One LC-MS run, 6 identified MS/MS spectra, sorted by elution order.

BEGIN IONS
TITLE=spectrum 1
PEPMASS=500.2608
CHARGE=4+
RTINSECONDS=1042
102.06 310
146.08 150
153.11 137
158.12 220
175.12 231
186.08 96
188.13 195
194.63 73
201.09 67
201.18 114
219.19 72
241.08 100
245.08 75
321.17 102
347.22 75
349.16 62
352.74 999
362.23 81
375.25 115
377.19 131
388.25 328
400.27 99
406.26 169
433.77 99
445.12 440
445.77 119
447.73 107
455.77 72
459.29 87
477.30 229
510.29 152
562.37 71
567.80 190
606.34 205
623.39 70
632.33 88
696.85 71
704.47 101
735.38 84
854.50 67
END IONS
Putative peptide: (+304.21)-TAEEEDEADPK(+304.21)R
Estimated confidence: 99%
Mass error: -1.1 ppm | Bond coverage: 9 of 11
Ions assigned: {"102.06": "immonium E", "175.12": "y(1)", "201.09": "internal-AE", "245.08": "internal-ED", "352.74": "y(3)++", "406.26": "b(1)", "445.77": "y(5)++", "459.29": "b(2)-H2O", "477.30": "b(2)", "510.29": "y(6)++", "567.80": "y(7)++", "606.34": "b(3)", "632.33": "y(8)++", "696.85": "y(9)++", "704.47": "y(3)", "735.38": "b(4)"}

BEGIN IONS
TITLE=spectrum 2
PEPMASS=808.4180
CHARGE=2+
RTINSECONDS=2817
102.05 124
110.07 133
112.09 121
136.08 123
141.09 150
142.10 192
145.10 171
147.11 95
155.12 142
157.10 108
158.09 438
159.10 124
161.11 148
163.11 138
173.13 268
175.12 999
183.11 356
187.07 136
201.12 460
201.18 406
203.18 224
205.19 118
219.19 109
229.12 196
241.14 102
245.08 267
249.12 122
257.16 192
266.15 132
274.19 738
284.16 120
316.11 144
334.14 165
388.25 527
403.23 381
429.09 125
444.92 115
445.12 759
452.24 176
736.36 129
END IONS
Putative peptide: (+304.21)-M(+15.99)VTVEFADEVR
Estimated confidence: 99%
Mass error: -1.0 ppm | Bond coverage: 5 of 10
Ions assigned: {"102.05": "immonium E", "112.09": "immonium R-NH3", "158.09": "y(1)-NH3", "175.12": "y(1)", "257.16": "y(2)-NH3", "274.19": "y(2)", "316.11": "internal-ADE", "334.14": "internal-FAD", "403.23": "y(3)", "452.24": "b(1)", "736.36": "y(6)"}

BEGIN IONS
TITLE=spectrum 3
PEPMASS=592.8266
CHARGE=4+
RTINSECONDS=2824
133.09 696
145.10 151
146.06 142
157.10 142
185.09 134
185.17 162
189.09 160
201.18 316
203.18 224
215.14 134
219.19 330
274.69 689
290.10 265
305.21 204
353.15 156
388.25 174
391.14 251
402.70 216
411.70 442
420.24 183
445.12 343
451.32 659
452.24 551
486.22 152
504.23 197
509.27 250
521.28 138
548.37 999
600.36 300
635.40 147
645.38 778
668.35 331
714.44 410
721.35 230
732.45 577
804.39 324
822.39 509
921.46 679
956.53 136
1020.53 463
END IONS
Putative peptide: (+304.21)-M(+15.99)GPDTVVITSSDLPSPK(+304.21)
Estimated confidence: 99%
Mass error: -1.9 ppm | Bond coverage: 10 of 16
Ions assigned: {"157.10": "internal-PS-CO", "185.09": "internal-PS", "189.09": "internal-TS", "215.14": "internal-IT", "274.69": "y(2)++", "290.10": "internal-SSD", "305.21": "tag ion", "391.14": "internal-TSSD", "451.32": "y(1)", "452.24": "b(1)", "509.27": "b(2)", "548.37": "y(2)", "635.40": "y(3)", "714.44": "y(4)-H2O", "721.35": "b(4)", "732.45": "y(4)", "804.39": "b(5)-H2O", "822.39": "b(5)", "921.46": "b(6)", "956.53": "b(7)-CH4SO", "1020.53": "b(7)"}

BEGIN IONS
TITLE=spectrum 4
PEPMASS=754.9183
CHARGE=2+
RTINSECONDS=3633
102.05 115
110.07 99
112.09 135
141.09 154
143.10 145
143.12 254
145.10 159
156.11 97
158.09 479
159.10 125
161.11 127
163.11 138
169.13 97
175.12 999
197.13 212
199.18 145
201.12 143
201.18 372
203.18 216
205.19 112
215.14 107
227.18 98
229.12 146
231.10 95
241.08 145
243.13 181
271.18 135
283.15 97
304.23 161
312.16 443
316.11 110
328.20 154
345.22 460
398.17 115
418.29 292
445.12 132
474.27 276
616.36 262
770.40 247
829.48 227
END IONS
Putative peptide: (+304.21)-LM(+15.99)DLLEEGLR
Estimated confidence: 99%
Mass error: -0.2 ppm | Bond coverage: 5 of 9
Ions assigned: {"102.05": "immonium E", "112.09": "immonium R-NH3", "158.09": "y(1)-NH3", "175.12": "y(1)", "271.18": "y(2)-NH3", "316.11": "internal-EEG", "328.20": "y(3)-NH3", "345.22": "y(3)", "418.29": "b(1)", "474.27": "y(4)", "616.36": "b(3)-CH4SO", "829.48": "y(7)"}

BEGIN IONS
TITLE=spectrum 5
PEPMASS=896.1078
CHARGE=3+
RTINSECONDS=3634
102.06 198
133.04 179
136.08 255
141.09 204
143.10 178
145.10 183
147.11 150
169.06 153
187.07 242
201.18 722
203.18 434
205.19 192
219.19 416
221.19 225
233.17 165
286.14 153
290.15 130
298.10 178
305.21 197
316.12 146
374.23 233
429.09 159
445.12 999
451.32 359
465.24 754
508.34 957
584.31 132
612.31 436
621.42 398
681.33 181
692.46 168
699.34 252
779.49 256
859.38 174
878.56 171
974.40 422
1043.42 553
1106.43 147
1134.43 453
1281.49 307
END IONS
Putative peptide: (+304.21)-C(+57.02)FSC(+57.02)DC(+57.02)FIEGEVVSALGK(+304.21)
Estimated confidence: 99%
Mass error: -1.7 ppm | Bond coverage: 13 of 17
Ions assigned: {"102.06": "immonium E", "133.04": "immonium C(cam)", "169.06": "internal-EG-H2O", "187.07": "internal-EG", "286.14": "internal-GEV", "298.10": "internal-EGE-H2O", "305.21": "tag ion", "316.12": "internal-EGE", "451.32": "y(1)", "465.24": "b(1)", "508.34": "y(2)", "584.31": "a(2)", "612.31": "b(2)", "621.42": "y(3)", "681.33": "b(3)-H2O", "692.46": "y(4)", "699.34": "b(3)", "779.49": "y(5)", "859.38": "b(4)", "878.56": "y(6)", "974.40": "b(5)", "1106.43": "a(6)", "1134.43": "b(6)", "1281.49": "b(7)"}

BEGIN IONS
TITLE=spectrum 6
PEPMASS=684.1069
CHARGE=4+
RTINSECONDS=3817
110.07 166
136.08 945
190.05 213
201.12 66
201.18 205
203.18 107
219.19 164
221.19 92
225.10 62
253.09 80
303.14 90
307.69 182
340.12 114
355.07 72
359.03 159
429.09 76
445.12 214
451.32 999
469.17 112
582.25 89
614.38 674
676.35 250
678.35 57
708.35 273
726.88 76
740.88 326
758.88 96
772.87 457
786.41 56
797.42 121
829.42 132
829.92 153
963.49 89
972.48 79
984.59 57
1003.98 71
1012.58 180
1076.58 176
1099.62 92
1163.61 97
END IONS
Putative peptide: (+42.01)-M(+15.99)IIYRDLISHDELFSDIYK(+304.21)
Estimated confidence: 99%
Mass error: -1.9 ppm | Bond coverage: 11 of 18
Ions assigned: {"110.07": "immonium H", "136.08": "immonium Y", "190.05": "b(1)", "201.12": "internal-IS", "225.10": "internal-SH", "253.09": "internal-HD", "303.14": "b(2)", "307.69": "y(2)++", "340.12": "internal-SHD", "451.32": "y(1)", "469.17": "internal-SHDE", "614.38": "y(2)", "708.35": "b(11)++", "772.87": "b(12)++", "786.41": "b(6)-CH4SO", "829.42": "b(13)++", "829.92": "b(13)++ 13C", "963.49": "b(7)", "1003.98": "b(16)++", "1012.58": "b(8)-CH4SO", "1076.58": "b(8)", "1099.62": "b(9)-CH4SO", "1163.61": "b(9)"}

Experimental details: The sample was sourced from Rattus rattus. The protease here was trypsin. Peptides were fragmented with HCD and the spectra were recorded on LTQ Orbitrap Velos.